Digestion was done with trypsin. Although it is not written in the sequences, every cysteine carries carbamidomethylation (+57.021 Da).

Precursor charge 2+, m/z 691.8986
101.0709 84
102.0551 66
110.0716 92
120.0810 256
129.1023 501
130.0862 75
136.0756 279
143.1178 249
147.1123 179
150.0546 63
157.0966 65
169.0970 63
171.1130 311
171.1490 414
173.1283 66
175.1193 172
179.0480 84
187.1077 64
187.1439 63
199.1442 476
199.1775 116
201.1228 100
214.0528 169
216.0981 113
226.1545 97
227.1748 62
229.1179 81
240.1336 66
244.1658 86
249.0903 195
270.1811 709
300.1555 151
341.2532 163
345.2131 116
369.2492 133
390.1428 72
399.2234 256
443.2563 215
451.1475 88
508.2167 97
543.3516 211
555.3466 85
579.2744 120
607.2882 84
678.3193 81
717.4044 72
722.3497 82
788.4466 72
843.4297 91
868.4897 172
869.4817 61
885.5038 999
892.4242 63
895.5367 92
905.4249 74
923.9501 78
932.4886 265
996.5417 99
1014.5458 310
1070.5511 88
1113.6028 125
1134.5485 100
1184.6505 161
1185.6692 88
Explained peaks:
mz,ion
147.1123,y1 +K
543.3516,y5
717.4044,y7 +SS
788.4466,y8 +A
885.5038,y9 +P
443.2563,y9^2+
1014.5458,y10 +E
1113.6028,y11 +V
1184.6505,y12 +A
199.1442,b2 +VV
270.1811,b3 +A
369.2492,b4 +V
129.1023,y1-H2O
130.0862,y1-NH3
996.5417,y10-H2O
171.1490,a2
341.2532,a4
143.1178,internal VA-CO
169.0970,internal PA
171.1130,internal VA
173.1283,internal LS-CO
201.1228,internal LS
229.1179,internal VE
300.1555,internal AVE
399.2234,internal VAVE
102.0551,imm E
Best hit: VVAVEPASSPVLSK - 99%
PTMs: none; Elemental formula: C62H107N15O20; Calculated monoisotopic mass: 1381.7817 Da; Error: +0.7 ppm; Cleavages seen: 8 of 13; Residues whose order the peaks leave open: P10-S13
Likely interfering peptide: TM[+15.9949]SDPIADM[+15.9949]LTR/2 at m/z 691.82, with y1 175.1193, b2 249.0903, b4 451.1475, y6 722.3497, y8 932.4886, y10 1134.5485